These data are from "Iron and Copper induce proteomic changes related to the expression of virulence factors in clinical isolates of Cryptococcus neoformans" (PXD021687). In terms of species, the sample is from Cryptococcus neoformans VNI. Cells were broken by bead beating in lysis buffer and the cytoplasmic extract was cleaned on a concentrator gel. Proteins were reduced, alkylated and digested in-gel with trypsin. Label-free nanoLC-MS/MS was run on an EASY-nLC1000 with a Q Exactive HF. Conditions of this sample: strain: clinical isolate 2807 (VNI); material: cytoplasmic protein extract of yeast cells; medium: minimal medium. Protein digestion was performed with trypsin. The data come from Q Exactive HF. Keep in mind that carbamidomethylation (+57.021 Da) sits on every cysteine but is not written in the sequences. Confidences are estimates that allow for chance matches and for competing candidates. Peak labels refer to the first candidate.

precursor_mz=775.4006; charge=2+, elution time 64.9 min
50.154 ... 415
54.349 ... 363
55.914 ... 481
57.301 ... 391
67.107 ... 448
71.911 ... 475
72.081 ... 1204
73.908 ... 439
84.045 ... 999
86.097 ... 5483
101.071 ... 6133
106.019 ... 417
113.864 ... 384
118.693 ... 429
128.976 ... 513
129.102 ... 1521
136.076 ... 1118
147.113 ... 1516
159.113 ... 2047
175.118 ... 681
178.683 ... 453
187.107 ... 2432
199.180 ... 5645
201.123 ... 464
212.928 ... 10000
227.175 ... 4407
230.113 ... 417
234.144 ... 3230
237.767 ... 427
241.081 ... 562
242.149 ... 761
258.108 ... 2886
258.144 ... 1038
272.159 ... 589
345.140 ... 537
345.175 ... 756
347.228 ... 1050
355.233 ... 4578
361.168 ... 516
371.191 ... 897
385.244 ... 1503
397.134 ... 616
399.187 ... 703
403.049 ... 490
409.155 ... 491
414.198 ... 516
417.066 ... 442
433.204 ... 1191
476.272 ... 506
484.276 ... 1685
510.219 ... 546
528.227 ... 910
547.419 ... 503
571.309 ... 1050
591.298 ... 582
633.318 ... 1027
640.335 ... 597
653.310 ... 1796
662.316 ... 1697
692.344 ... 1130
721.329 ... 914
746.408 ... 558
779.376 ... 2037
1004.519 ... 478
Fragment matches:
- 101.071: imm(Q)
- 199.180: a2
- 86.097: imm(L/I)
- 355.233: b3
- 227.175: b2
- 234.144: y2
- 258.108: QE internal
- 779.376: y7
- 653.310: y12-H2O 2+
- 662.316: y12 2+
- 484.276: b4
- 129.102: y1-H2O
- 147.113: y1
- 692.344: y6
- 347.228: y3
- 571.309: b5
- 84.045: imm(E-H2O)
- 371.191: LQE internal
- 242.149: LQ internal
- 640.335: b6-H2O
- 591.298: y5
- 345.140: QES internal
- 476.272: y4
- 201.123: SL internal
- 230.113: QE-CO internal
Likeliest peptide: LLQESSLSTDEISK
Confidence in the match: 0.99
Could also be: -
Modified residues: none
Elemental formula: C65H112N16O27
Calculated mass: 1548.7883 Da
Precursor error: -1.1 ppm
Bonds covered: 11 of 13
Source protein: Pyruvate dehydrogenase X component (CNAG_03509, J9VQH7)
Protein positions: 177-190
Species: Cryptococcus neoformans
Observed mass: 1548.787 Da
Residues the ladder does not order: S6-L7
Looks chimeric with: SVASSDQELTVEER, 2+, precursor 775.37. Ions: y1 175.118, b2 187.107, b3 258.144, b4 345.175, y3 433.204, y5 633.318, y6 746.408